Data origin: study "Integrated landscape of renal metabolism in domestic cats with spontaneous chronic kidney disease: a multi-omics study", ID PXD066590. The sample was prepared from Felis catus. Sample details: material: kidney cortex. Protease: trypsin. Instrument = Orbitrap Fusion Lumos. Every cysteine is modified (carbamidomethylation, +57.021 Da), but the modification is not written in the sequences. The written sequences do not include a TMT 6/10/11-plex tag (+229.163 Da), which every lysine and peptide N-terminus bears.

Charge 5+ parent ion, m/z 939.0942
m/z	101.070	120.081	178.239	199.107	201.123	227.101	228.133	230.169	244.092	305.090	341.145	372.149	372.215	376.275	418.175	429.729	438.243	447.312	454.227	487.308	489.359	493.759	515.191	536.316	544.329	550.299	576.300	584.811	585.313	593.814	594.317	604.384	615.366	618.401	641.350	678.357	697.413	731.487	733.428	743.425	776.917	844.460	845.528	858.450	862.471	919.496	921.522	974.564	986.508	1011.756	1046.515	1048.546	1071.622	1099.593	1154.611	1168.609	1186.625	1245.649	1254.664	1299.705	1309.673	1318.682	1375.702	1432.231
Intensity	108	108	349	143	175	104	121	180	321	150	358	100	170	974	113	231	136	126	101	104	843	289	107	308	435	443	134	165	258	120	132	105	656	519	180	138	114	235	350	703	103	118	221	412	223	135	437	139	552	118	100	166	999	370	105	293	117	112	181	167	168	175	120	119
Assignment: GSLGAQDQLSLISGCLNIQEAVEGALHIQECVPENLELK
How sure: probable
Elemental formula: C196[13C]8H338N52[15N]2O67S2 | Calculated monoisotopic mass: 4690.4352 Da | Explained intensity: 64% | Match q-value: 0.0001 | Protein: Crystallin lambda 1 (CRYL1, A0ABI7YSK2) | Residues: 64-102 | Protein's organism: Felis catus | Neutral mass: 4690.435 Da | Residues the ladder does not order: G1-L3, I12-V32
Explained peaks: {"376.275": "y(1) +K", "489.359": "y(2) +L", "618.401": "y(3) +E", "731.487": "y(4) +L", "845.528": "y(5) +N", "974.564": "y(6) +E", "1071.622": "y(7) +P", "536.316": "y(7)²⁺", "487.308": "b(3) +GSL", "544.329": "b(4) +G", "615.366": "b(5) +A", "743.425": "b(6) +Q", "858.450": "b(7) +D", "986.508": "b(8) +Q", "1099.593": "b(9) +L", "1186.625": "b(10) +S", "1299.705": "b(11) +L", "1245.649": "y(20)-NH3²⁺", "1309.673": "y(21)-NH3²⁺", "1168.609": "b(10)-H2O", "199.107": "internal PE-CO", "201.123": "internal SL", "227.101": "internal PE", "228.133": "internal LN", "244.092": "internal QD", "305.090": "internal SGC", "341.145": "internal PEN", "372.149": "internal QDQ", "418.175": "internal ISGC", "454.227": "internal PENL", "101.070": "imm. Q", "230.169": "cleaved tag"}